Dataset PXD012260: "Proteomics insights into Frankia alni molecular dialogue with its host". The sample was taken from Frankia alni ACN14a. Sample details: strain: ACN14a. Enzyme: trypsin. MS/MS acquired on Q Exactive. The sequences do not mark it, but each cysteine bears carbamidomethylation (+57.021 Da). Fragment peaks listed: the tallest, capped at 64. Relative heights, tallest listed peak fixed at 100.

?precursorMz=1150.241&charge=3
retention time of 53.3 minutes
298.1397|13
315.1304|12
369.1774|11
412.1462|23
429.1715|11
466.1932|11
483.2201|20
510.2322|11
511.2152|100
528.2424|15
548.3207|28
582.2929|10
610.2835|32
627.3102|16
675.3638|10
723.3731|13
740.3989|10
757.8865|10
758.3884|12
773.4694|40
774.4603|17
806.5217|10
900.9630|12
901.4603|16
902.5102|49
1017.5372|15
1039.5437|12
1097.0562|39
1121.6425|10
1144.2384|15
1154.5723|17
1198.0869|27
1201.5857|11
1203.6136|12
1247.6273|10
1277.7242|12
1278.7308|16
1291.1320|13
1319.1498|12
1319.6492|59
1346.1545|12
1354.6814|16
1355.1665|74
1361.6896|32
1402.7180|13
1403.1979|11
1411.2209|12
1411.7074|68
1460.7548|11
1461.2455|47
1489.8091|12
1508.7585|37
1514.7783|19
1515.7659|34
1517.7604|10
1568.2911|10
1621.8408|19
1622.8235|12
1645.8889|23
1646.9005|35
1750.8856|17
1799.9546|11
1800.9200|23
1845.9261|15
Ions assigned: 548.3207: y4 | 773.4694: y6 | 902.5102: y7 | 1017.5372: y8 | 1203.6136: y9 | 1361.6896: y11 | 1508.7585: y12 | 1621.8408: y13 | 1750.8856: y14 | 1039.5437: y17++ | 1097.0562: y18++ | 1154.5723: y19++ | 1198.0869: y20++ | 1247.6273: y21++ | 1291.1320: y22++ | 1319.6492: y23++ | 1355.1665: y24++ | 1411.7074: y25++ | 1461.2455: y26++ | 315.1304: b3 | 429.1715: b4 | 528.2424: b5 | 627.3102: b6 | 740.3989: b7 | 1346.1545: y24-H2O++ | 1403.1979: y25-NH3++ | 412.1462: b4-NH3 | 510.2322: b5-H2O | 511.2152: b5-NH3 | 610.2835: b6-NH3 | 723.3731: b7-NH3 | 1144.2384: precursor-H2O+++
Suggested sequence: QGENVVIAGSVSN[Deamidated]DQAKEIFGTWDEPKPYIR (confidence 0.99)
PTMs: deamidation on N13
Elemental formula: C153H234N40O51
Theoretical neutral mass: 3447.6947 Da
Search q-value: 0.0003
Protein match: Anti-oxydant protein, AhpC/TSA family (FRAAL0302, Q0RTW8)
Precursor neutral mass: 3447.701 Da